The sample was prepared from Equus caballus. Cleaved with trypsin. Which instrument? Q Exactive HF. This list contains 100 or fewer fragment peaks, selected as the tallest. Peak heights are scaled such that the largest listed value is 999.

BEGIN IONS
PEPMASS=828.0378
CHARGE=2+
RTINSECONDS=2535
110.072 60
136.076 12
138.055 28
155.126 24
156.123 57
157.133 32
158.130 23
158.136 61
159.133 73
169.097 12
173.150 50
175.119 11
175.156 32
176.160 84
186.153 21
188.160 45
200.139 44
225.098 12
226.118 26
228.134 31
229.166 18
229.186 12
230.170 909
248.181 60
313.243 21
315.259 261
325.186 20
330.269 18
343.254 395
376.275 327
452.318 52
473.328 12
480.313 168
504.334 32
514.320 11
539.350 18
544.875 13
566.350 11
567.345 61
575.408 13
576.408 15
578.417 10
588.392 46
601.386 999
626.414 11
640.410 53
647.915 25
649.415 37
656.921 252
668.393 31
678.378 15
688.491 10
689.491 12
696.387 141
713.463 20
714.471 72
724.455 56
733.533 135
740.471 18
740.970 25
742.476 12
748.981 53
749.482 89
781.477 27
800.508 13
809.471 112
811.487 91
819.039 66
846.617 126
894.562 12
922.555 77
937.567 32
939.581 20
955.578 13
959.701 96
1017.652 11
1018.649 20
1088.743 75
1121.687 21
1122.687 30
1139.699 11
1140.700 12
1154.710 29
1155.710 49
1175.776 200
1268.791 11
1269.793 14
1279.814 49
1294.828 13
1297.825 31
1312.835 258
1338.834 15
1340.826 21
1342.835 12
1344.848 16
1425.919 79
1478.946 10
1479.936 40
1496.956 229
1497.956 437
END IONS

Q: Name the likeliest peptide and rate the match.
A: (+229.16)-IHSEILK(+229.16)K(+229.16) [secure, 99%]

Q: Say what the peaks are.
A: 110.072 -> Imm-H, 225.098 -> int. HS, 230.170 -> tag ion, 315.259 -> a1, 343.254 -> b1, 376.275 -> y1, 452.318 -> a2, 480.313 -> b2, 539.350 -> a3, 544.875 -> y5^2, 567.345 -> b3, 588.392 -> y6^2, 640.410 -> b7^2, 647.915 -> y7-H2O^2, 656.921 -> y7^2, 668.393 -> a4, 678.378 -> b4-H2O, 696.387 -> b4, 733.533 -> y2, 781.477 -> a5, 809.471 -> b5, 819.039 -> p-H2O^2, 846.617 -> y3, 894.562 -> a6, 922.555 -> b6, 959.701 -> y4, 1088.743 -> y5, 1175.776 -> y6, 1279.814 -> b7, 1294.828 -> y7-H2O, 1312.835 -> y7

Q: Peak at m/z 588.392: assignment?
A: m/z 588.392 is labelled y6^2, which refers to the last 6 residues (SEILKK), charge 2+.